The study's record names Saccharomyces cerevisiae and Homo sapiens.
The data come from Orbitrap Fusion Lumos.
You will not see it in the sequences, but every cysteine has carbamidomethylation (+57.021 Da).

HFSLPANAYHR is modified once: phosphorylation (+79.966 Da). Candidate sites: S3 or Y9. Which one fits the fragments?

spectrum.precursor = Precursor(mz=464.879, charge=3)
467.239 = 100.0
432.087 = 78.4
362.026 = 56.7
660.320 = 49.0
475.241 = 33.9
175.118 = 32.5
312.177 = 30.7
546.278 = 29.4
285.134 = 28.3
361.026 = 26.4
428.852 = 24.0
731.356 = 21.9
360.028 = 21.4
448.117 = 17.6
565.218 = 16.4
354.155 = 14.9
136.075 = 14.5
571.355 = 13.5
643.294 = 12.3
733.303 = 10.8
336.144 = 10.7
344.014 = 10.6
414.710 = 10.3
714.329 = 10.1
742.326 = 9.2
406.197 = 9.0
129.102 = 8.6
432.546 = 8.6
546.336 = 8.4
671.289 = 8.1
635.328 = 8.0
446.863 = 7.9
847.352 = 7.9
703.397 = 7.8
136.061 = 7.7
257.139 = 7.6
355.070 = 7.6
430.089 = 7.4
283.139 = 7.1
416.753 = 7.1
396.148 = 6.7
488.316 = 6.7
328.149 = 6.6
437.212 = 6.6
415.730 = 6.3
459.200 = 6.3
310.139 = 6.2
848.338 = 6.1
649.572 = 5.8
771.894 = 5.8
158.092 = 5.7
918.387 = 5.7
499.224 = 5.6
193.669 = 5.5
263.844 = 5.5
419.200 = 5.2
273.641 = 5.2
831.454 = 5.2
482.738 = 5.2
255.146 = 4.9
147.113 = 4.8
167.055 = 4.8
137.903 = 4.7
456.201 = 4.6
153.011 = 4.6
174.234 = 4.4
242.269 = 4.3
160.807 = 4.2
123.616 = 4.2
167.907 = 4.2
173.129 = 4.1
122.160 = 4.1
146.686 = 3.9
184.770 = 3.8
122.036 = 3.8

The evidence from y3 at 475.241, y4 at 546.278 and y5 at 660.320 fits S3 and not Y9. The site is S3: HFS(ph)LPANAYHR.

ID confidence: 99%
Interpreted peaks:
m/z 136.075: imm. Y
m/z 158.092: y1-17
m/z 175.118: y1
m/z 257.139: a2
m/z 273.641: y4^2+
m/z 283.139: int. PAN
m/z 285.134: b2
m/z 312.177: y2
m/z 354.155: b3-98
m/z 406.197: y7-17^2+
m/z 414.710: y7^2+
m/z 459.200: p-17^3+
m/z 467.239: b4-98
m/z 475.241: y3
m/z 546.278: y4
m/z 565.218: b4
m/z 635.328: b6-98
m/z 643.294: y5-17
m/z 660.320: y5
m/z 714.329: y6-17
m/z 731.356: y6
m/z 733.303: b6
m/z 847.352: b7
m/z 918.387: b8